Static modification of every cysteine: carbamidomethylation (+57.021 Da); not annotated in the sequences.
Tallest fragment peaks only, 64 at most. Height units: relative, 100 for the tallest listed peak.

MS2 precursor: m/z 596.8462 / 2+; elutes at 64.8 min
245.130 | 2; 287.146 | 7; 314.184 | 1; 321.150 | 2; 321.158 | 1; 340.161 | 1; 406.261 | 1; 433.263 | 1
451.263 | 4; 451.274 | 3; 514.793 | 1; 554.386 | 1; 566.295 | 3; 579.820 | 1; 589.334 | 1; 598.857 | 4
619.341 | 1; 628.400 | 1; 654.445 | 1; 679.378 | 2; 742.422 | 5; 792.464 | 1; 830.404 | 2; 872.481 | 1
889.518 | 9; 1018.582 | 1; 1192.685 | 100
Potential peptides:
* FRPLIDLYR: 0.99
Mods: none
Molecular formula: C57H89N15O13
Theoretical neutral mass: 1191.6764 Da
Matched intensity: 84%
Backbone bonds with an ion: 6 of 8
Measured neutral mass: 1191.678 Da
Residues the ladder does not order: F1-R2, L7-Y8
Annotation: 1192.685 [precursor], 889.518 [y7], 287.146 [b2-NH3], 742.422 [b6], 451.263 [y3], 566.295 [y4], 679.378 [y5], 514.793 [y8-NH3^2+], 792.464 [y6], 1018.582 [b8], 321.158 [y2-NH3], 872.481 [y7-NH3]

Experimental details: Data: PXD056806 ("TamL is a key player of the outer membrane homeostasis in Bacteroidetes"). Sample source (organism): Flavobacterium johnsoniae. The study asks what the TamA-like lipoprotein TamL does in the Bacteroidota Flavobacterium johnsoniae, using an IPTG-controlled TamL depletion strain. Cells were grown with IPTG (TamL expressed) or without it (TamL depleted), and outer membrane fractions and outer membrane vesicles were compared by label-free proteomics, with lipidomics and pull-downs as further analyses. Sample details: medium: CYE medium. Proteins were digested with trypsin. Recorded on timsTOF Pro.